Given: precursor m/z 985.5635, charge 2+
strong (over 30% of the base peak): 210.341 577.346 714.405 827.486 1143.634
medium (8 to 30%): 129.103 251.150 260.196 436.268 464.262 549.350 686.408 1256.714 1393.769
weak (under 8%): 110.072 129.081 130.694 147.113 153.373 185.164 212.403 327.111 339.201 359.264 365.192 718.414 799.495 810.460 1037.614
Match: IVNHLHIPIQSGSNTVLK (0.99)
Formula: C88H148N26O25
Theoretical neutral mass: 1969.1109 Da
Backbone bonds with an ion: 9 of 17
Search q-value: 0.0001
From protein: Threonylcarbamoyladenosine tRNA methylthiotransferase MtaB (mtaB, P54462)
Location: 252-269
Precursor neutral mass: 1969.112 Da
Residues whose order the peaks leave open: I1-H4, P8-I9, Q10-S11, G12-T15
Assigned peaks: 1143.63 y11; 827.49 b7; 714.41 b6; 577.35 b5; 1393.77 y13; 464.26 b4; 260.20 y2; 129.10 y1-H2O; 549.35 a5; 1256.71 y12; 686.41 a6; 436.27 a4; 251.15 HL internal; 799.50 a7; 147.11 y1; 359.26 y3; 110.07 imm H; 339.20 PIQ internal; 1037.61 b9; 718.41 y7; 810.46 b7-NH3; 185.16 a2; 365.19 NHL internal

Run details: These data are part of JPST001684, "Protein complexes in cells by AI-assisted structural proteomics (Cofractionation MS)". The sample originates from Bacillus subtilis subsp. subtilis str. 168. Experimental condition: strain: 168. Digestion was done with trypsin. Instrument: Q Exactive.